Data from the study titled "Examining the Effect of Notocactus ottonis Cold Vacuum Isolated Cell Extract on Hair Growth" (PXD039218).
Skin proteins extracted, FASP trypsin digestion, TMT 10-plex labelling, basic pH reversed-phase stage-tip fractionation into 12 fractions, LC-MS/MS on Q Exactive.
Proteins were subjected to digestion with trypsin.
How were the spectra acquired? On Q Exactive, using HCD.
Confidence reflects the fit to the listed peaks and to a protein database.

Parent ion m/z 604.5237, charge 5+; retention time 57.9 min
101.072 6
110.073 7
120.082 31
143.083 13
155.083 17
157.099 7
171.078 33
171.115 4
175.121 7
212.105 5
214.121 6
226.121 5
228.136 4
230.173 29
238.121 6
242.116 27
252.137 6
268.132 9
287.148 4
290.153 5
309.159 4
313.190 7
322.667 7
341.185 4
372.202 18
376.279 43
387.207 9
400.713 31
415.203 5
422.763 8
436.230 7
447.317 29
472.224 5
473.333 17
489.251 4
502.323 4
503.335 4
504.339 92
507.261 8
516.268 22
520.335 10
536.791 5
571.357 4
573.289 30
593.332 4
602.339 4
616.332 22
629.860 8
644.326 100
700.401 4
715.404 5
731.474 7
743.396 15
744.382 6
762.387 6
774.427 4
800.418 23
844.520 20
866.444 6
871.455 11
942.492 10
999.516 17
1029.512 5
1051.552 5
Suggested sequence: (tmt)-GNDGAVGAAGPPGPTGPTGPP(ox)GFP(ox)GAVGAK(tmt), 30%; else (tmt)-GNDGAVGAAGPP(ox)GPTGPTGPPGFP(ox)GAVGAK(tmt), 5%; else none of these, 65%
Peak labels (first sequence): y1 at 376.279, y2 at 447.317, y3 at 504.339, y6 at 731.474, y7 at 844.520, y7(2+) at 422.763, y11(2+) at 629.860, b3 at 516.268, b4 at 573.289, b5 at 644.326, b6 at 743.396, b7 at 800.418, b8 at 871.455, b9 at 942.492, b10 at 999.516, a5 at 616.332, a6 at 715.404, internal AA at 143.083, internal GP at 155.083, internal VG at 157.099, internal P(ox)G at 171.078, internal AV at 171.115, internal AGP at 226.121, internal GAV at 228.136, internal P(ox)GA at 242.116, internal GPP at 252.137, internal GPP(ox) at 268.132, internal GPPG at 309.159, internal P(ox)GAV at 341.185, internal PP(ox)GF at 415.203, internal PPGPTG at 507.261, imm. F at 120.082, tag ion at 230.173